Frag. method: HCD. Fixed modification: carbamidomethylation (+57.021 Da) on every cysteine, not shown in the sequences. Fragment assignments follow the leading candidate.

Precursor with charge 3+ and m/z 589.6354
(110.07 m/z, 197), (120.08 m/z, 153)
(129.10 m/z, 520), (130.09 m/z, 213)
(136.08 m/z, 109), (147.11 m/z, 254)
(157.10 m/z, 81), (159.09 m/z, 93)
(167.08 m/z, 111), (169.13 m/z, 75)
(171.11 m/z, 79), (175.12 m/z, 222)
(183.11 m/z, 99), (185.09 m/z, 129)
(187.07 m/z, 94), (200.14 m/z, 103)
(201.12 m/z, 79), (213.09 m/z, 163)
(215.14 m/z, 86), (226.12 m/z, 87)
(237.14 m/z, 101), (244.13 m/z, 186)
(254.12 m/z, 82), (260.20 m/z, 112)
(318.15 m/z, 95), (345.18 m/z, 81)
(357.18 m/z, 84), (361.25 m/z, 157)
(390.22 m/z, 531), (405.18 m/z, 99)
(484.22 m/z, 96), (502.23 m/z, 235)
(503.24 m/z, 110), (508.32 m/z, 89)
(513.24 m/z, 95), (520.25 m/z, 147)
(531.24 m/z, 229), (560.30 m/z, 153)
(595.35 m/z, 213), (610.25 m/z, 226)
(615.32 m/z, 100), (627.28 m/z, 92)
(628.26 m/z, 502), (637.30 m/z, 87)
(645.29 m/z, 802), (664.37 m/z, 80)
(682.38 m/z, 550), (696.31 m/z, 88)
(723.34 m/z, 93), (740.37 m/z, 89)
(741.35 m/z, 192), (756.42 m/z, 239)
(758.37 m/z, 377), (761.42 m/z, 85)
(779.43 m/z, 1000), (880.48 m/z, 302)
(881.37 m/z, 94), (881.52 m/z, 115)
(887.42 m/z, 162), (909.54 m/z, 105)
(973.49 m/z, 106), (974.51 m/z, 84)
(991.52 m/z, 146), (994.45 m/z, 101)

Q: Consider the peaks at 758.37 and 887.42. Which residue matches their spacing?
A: The match is glutamate (E): gap 129.05, residue mass 129.04.

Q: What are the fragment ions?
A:
  147.11 y1 +K
  260.20 y2 +I
  361.25 y3 +T
  508.32 y4 +F
  595.35 y5 +S
  682.38 y6 +S
  779.43 y7 +P
  390.22 y7(2+)
  880.48 y8 +T
  244.13 b2 +KD
  345.18 b3 +T
  531.24 b5 +GE
  645.29 b6 +N
  758.37 b7 +L
  887.42 b8 +E
  129.10 y1-H2O
  130.09 y1-NH3
  664.37 y6-H2O
  761.42 y7-H2O
  991.52 y9-H2O
  226.12 b2-H2O
  627.28 b6-H2O
  628.26 b6-NH3
  740.37 b7-H2O
  741.35 b7-NH3
  157.10 PS-CO internal
  167.08 PS-H2O internal
  185.09 PS internal
  187.07 GE internal
  215.14 TI internal
  357.18 ENL internal
  520.25 PSSFT internal
  120.08 Imm-F

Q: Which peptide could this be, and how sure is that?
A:
- KDTGENLETPSSFTIK (near certain, 99%)

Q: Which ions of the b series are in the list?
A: b2, b3, b5, b6, b7 and b8.